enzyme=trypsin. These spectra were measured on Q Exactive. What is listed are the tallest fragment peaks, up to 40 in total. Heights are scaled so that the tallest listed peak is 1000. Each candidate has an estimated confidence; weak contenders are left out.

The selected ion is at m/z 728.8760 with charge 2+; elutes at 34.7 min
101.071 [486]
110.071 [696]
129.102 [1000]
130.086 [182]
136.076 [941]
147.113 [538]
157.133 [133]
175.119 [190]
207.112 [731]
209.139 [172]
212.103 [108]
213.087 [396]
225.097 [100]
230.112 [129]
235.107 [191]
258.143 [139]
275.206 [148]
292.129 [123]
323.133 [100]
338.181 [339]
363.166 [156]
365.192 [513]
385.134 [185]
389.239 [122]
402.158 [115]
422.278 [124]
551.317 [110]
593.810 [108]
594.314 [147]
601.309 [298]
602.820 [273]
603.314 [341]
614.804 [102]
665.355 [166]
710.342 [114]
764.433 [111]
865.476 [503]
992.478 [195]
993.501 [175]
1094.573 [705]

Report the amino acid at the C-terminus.
K = lysine.

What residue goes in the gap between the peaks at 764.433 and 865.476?
The two peaks differ by 101.043; this matches threonine (T), residue mass 101.048.

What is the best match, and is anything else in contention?
AYQTQTVNEFKK, probability 0.99

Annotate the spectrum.
147.11 -> y1 +K, 275.21 -> y2 +K, 422.28 -> y3 +F, 551.32 -> y4 +E, 665.36 -> y5 +N, 764.43 -> y6 +V, 865.48 -> y7 +T, 1094.57 -> y9 +TQ, 235.11 -> b2 +AY, 363.17 -> b3 +Q, 129.10 -> y1-18, 130.09 -> y1-17, 602.82 -> y10-18(2+), 603.31 -> y10-17(2+), 207.11 -> a2, 212.10 -> internal QT-18, 230.11 -> internal QT, 292.13 -> internal YQ, 101.07 -> Imm-Q, 136.08 -> Imm-Y

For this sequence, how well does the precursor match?
The theoretical value, m/z 728.8752, yields a relative error of +1.1 ppm.